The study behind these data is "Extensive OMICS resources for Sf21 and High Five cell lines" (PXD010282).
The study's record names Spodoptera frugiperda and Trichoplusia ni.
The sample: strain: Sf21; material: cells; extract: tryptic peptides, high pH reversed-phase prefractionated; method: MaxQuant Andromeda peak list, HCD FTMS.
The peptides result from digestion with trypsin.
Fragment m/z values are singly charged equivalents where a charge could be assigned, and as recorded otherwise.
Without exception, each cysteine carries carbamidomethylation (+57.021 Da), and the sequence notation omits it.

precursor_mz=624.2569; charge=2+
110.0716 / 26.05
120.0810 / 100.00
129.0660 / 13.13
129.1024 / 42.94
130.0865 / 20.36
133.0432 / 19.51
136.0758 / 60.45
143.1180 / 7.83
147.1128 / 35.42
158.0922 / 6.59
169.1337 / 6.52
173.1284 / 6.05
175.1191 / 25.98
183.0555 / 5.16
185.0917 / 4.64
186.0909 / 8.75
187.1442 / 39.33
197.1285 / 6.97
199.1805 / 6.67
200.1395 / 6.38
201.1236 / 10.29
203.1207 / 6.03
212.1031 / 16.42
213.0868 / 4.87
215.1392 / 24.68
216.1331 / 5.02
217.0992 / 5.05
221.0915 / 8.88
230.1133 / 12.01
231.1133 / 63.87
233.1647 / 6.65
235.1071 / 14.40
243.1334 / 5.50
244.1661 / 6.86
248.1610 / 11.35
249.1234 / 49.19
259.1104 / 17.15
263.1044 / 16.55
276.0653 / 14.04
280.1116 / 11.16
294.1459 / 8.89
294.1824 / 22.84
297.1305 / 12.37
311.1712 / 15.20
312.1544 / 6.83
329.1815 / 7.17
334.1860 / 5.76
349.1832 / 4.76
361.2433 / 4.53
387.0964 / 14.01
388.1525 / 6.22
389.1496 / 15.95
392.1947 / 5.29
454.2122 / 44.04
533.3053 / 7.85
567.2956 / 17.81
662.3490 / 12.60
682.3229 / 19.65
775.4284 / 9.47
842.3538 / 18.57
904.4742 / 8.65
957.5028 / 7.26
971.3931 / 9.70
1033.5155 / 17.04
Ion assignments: 147.11: y1 +K, 294.18: y2 +F, 454.21: y3 +C, 567.30: y4 +I, 682.32: y5 +D, 842.35: y6 +C, 971.39: y7 +E, 129.10: y1-H2O, 130.09: y1-NH3, 259.11: b2-H2O, 388.15: b3-H2O, 249.12: a2, 389.15: CDI internal, 120.08: Imm-F, 133.04: Imm-C(cam)
Rank 1: EFECDICFK
Estimated confidence: 99%
PTMs: only the fixed ones | Calculated mass: 1246.4998 Da | Precursor mass error: -0.5 ppm | Cleavages seen: 7 of 8 | Neutral mass: 1246.499 Da